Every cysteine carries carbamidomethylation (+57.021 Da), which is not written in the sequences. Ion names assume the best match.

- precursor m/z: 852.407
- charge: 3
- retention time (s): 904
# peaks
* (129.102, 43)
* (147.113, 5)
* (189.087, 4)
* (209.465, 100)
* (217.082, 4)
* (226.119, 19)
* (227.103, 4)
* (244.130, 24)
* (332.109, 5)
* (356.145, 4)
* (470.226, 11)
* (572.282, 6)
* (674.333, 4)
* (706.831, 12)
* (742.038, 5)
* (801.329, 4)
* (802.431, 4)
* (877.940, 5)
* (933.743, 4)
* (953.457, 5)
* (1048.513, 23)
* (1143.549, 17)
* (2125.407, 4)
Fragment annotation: 129.102 -> y1-H2O | 147.113 -> y1 | 189.087 -> a2 | 217.082 -> b2 | 332.109 -> b3 | 356.145 -> int(PEE) | 470.226 -> int(EDKP) | 572.282 -> y10++ | 674.333 -> y6 | 706.831 -> b12++ | 742.038 -> y19+++ | 801.329 -> b7 | 802.431 -> y7 | 877.940 -> y15++ | 1048.513 -> y18++ | 1143.549 -> y10
Best candidate: SEDKPEDKPEEKPEDKPEETAK
Assignment confidence: highly likely
Next best: n/a
Elemental formula: C107H171N27O45 | Share of listed intensity explained: 49% | Bond coverage: 8 of 21 | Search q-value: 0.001 | Source protein: Lethal giant larvae homologue 2 domain-containing protein (BOX15_Mlig021097g1, A0A267EPQ3) | Residues: 838-859 | Order not fixed by the main ion series: S1-E2, P5-D7, K8-K12, P13-D15, P17-A21

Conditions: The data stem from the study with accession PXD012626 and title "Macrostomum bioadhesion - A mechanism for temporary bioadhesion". Sample source (organism): Macrostomum lignano. Conditions of this sample: strain: DV1; material: tail tissue; extract: deglycosylated. Proteolysis was carried out with trypsin. Spectra were acquired by HCD fragmentation; the instrument was Q Exactive.